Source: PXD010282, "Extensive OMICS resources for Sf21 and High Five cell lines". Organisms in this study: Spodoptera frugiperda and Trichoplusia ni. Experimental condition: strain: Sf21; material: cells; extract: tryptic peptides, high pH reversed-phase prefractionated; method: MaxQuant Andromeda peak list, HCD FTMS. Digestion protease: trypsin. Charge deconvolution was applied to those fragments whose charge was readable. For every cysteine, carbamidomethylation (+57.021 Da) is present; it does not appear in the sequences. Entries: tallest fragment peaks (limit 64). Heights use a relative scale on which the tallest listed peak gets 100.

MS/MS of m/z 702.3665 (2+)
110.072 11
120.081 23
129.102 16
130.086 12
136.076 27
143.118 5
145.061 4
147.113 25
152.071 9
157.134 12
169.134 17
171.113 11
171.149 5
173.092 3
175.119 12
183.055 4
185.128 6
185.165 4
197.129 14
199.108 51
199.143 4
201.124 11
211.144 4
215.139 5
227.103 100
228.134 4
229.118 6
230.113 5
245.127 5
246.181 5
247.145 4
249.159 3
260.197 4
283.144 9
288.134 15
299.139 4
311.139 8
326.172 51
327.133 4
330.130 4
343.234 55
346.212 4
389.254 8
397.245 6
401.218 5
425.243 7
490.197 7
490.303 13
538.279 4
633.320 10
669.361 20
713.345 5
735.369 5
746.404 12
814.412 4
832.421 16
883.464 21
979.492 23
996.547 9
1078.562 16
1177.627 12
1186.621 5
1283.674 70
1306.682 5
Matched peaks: no ion series assigned
Potential peptides: no peptide assigned